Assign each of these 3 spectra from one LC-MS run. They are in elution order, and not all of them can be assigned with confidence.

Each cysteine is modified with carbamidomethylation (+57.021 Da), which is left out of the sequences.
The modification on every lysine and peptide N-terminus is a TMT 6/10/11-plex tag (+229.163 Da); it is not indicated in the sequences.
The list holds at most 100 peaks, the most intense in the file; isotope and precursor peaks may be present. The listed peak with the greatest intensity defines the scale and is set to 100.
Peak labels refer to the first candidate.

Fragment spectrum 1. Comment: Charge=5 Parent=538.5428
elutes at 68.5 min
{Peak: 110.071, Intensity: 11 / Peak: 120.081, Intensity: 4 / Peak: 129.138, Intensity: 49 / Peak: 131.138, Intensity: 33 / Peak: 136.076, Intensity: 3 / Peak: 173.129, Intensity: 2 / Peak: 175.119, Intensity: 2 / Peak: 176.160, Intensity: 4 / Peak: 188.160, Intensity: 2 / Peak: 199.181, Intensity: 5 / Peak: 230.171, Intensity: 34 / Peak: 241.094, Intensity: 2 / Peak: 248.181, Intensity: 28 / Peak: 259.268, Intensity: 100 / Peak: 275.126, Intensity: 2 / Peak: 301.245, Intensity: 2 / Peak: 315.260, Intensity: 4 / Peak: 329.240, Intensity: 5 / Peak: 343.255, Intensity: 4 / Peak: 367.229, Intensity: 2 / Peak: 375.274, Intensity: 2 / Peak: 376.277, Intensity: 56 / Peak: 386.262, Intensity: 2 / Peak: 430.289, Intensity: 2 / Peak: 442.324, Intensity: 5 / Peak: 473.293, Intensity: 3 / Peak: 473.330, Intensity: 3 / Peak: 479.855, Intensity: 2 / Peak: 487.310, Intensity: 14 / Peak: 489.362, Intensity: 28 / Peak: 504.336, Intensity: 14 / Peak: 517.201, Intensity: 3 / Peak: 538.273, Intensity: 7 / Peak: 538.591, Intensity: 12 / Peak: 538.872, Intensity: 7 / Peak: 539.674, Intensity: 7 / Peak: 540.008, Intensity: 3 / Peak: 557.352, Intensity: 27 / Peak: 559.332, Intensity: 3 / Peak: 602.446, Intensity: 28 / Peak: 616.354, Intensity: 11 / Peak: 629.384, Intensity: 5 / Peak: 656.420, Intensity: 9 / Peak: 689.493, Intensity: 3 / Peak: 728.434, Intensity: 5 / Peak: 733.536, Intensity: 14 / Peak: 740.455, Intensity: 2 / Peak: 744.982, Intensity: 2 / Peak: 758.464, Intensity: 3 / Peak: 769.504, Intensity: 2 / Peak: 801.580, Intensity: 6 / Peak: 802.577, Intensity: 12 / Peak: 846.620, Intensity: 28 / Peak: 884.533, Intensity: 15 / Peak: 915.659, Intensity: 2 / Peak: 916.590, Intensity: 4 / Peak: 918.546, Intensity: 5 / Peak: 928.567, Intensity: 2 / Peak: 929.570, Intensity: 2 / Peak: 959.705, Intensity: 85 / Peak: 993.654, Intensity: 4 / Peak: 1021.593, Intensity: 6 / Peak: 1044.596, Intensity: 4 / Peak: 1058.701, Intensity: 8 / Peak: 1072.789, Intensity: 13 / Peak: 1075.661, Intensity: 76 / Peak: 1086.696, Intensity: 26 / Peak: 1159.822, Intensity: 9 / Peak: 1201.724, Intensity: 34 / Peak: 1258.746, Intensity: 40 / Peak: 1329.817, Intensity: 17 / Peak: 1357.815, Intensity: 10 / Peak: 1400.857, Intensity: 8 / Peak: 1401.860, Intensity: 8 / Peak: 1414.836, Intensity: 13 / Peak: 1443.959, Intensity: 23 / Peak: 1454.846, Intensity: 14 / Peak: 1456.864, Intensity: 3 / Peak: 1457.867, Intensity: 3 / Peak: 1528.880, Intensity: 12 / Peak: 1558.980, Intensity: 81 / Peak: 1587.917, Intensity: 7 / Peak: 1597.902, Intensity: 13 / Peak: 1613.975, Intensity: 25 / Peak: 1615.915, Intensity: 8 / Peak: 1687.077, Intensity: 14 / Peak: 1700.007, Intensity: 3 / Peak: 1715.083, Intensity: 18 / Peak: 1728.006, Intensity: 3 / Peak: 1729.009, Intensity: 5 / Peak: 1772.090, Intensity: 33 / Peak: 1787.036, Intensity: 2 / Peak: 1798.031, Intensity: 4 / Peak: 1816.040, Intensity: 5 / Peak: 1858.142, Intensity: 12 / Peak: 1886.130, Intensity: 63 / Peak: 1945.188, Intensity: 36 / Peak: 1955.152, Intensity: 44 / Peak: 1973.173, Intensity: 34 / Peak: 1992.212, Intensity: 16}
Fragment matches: 376.28 (y1); 489.36 (y2); 602.45 (y3); 1715.08 (y12); 916.59 (b4); 487.31 (b5²⁺); 1086.70 (b6); 1443.96 (b7); 1886.13 (b12); 629.38 (b12³⁺); 1973.17 (b13); 1955.15 (b13-H2O); 1058.70 (a6); 1858.14 (a12); 230.17 (whole tag); 129.14 (reporter ion); 131.14 (reporter ion)
Likeliest peptide: KLSEGIKNGVGN(deam)SILIK as its M+1 isotope (50%); else KLSEGIKN(deam)GVGNSILIK as its M+1 isotope (15%)

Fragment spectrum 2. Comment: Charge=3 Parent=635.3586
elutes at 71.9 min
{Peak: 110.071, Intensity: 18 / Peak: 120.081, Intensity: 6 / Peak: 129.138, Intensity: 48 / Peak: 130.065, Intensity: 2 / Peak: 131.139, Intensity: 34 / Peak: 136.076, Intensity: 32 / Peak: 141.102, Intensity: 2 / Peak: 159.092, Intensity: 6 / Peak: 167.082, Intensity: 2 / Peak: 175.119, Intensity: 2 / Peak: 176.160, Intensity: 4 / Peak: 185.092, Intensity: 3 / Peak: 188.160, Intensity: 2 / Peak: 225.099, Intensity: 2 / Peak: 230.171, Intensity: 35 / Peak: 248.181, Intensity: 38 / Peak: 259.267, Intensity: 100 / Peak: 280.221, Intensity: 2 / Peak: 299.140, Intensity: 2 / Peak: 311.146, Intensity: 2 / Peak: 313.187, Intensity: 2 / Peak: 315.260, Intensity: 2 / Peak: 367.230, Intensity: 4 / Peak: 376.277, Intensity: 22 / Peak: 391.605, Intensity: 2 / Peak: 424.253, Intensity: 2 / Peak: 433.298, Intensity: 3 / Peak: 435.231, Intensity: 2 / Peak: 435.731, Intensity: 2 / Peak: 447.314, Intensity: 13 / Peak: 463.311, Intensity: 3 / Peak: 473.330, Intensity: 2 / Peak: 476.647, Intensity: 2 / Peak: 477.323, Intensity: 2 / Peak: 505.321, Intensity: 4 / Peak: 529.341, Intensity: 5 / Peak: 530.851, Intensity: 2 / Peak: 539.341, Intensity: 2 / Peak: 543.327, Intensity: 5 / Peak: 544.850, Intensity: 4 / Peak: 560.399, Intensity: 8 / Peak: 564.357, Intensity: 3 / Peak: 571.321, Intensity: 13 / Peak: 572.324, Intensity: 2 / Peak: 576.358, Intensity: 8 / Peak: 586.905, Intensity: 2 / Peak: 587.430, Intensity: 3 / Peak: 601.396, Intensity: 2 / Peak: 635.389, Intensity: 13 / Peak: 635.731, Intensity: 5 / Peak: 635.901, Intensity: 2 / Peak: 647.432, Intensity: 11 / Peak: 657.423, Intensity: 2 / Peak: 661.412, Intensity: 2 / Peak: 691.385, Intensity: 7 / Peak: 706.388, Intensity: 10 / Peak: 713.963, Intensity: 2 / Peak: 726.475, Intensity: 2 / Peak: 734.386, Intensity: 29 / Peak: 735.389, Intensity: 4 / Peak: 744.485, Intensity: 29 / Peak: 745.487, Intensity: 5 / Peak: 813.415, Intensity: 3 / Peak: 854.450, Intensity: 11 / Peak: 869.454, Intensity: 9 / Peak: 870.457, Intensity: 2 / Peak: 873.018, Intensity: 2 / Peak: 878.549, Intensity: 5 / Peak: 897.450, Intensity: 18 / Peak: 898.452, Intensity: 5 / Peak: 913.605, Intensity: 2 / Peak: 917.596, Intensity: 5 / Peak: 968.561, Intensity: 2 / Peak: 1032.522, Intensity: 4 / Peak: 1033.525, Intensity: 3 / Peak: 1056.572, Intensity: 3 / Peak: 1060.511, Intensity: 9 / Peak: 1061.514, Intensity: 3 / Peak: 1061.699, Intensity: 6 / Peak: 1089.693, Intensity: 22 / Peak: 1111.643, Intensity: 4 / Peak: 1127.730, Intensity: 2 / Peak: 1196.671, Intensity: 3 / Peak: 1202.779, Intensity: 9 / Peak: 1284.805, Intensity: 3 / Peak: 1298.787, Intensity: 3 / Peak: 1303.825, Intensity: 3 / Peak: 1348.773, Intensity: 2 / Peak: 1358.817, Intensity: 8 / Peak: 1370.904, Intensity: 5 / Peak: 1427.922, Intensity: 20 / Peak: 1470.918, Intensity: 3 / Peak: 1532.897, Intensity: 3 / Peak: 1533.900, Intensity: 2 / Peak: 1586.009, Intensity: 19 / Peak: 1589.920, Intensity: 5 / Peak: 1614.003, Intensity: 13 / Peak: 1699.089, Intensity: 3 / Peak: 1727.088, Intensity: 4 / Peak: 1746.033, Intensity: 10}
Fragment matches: 376.28 (y1); 447.31 (y2); 560.40 (y3); 647.43 (y4); 744.49 (y5); 367.23 (b1); 424.25 (b2); 571.32 (b3); 734.39 (b4); 897.45 (b5); 1060.51 (b6); 726.48 (y5-H2O); 543.33 (a3); 706.39 (a4); 869.45 (a5); 1032.52 (a6); 110.07 (Imm-H); 120.08 (Imm-F); 136.08 (Imm-Y); 230.17 (whole tag); 129.14 (reporter ion); 131.14 (reporter ion); 572.32 (b3+i); 735.39 (b4+i); 745.49 (y5+i); 870.46 (a5+i); 898.45 (b5+i); 1033.53 (a6+i); 1061.51 (b6+i)
Likeliest peptide: HGFYYYVPSLAK as its M+1 isotope (99%)
Cleavages seen: 11 of 11 | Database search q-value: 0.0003 | Organism: Bacillus subtilis

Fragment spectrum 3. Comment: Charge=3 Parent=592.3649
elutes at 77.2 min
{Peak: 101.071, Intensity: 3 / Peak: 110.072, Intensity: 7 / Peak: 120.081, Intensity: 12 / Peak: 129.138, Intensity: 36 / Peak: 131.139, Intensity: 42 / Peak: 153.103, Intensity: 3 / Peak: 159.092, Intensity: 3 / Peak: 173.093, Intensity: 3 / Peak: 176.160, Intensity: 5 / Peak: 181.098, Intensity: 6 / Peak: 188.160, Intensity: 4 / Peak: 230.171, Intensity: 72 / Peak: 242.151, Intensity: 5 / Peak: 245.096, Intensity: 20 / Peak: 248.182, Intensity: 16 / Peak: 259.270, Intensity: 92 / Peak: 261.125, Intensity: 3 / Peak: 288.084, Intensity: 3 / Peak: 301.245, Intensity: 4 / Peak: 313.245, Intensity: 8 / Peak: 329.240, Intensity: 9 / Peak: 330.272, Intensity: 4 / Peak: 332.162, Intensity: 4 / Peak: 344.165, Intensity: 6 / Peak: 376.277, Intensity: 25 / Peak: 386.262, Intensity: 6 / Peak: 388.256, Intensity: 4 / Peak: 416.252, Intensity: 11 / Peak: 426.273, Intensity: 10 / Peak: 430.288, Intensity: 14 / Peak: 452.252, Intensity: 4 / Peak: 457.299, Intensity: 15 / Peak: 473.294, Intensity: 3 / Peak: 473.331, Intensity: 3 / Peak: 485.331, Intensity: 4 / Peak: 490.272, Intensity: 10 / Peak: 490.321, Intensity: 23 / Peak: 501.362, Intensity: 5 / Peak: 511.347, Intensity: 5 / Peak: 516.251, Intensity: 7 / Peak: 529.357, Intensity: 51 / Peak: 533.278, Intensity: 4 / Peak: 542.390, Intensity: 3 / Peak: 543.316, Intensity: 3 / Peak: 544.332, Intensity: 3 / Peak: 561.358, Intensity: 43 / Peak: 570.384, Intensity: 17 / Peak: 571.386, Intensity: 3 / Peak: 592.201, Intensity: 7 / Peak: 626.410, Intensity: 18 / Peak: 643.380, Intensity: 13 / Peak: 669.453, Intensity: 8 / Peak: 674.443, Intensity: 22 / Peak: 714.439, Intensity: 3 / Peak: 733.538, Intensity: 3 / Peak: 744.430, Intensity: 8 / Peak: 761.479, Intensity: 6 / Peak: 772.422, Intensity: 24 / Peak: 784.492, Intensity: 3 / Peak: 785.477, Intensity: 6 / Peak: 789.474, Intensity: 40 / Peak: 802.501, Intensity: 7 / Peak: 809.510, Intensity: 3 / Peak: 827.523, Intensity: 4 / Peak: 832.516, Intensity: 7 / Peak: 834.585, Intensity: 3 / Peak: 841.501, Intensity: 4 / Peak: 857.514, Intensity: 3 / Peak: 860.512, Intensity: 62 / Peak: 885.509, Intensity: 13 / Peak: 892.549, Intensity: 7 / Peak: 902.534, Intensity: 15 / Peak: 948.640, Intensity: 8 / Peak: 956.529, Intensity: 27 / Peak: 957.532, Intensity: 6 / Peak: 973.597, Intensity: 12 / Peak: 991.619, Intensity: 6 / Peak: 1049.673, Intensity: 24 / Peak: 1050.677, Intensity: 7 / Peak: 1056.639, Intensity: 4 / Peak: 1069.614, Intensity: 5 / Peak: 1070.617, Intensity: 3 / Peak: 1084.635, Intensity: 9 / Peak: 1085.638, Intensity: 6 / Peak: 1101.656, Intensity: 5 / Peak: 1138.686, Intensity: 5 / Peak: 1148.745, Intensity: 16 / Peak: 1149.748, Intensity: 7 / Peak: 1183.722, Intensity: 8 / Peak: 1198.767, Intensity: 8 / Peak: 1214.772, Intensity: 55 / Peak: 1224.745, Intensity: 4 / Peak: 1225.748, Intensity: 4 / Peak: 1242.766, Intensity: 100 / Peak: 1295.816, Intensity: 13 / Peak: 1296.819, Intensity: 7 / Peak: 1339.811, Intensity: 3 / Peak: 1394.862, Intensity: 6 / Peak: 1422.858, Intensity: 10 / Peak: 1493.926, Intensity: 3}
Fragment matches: 376.28 (y1); 490.32 (y2); 561.36 (y3); 674.44 (y4); 802.50 (y5); 416.25 (y9³⁺); 329.24 (b1); 430.29 (b2); 529.36 (b3); 626.41 (b4); 789.47 (b5); 860.51 (b6); 973.60 (b7); 1101.66 (b8); 473.29 (y2-NH3); 544.33 (y3-NH3); 785.48 (y5-NH3); 511.35 (b3-H2O); 1084.64 (b8-NH3); 301.25 (a1); 501.36 (a3); 761.48 (a5); 832.52 (a6); 332.16 (int(PYA)); 426.27 (int(ALQI)); 101.07 (Imm-Q); 230.17 (whole tag); 129.14 (reporter ion); 131.14 (reporter ion); 1085.64 (b8-NH3+i)
Likeliest peptide: VTVPYALQIANK (99%)
Cleavages seen: 11 of 11 | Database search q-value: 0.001 | Organism: Bacillus subtilis | Cleavage: one end was not made by the enzyme

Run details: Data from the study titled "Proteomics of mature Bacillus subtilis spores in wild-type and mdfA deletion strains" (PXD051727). The sample was sourced from Bacillus subtilis PY79. Recorded for this sample: strain: PY79; material: mature spores; extract: high pH reversed-phase peptide fraction; fraction: 7. The enzyme used for digestion was trypsin. Analysis was carried out on Orbitrap Fusion.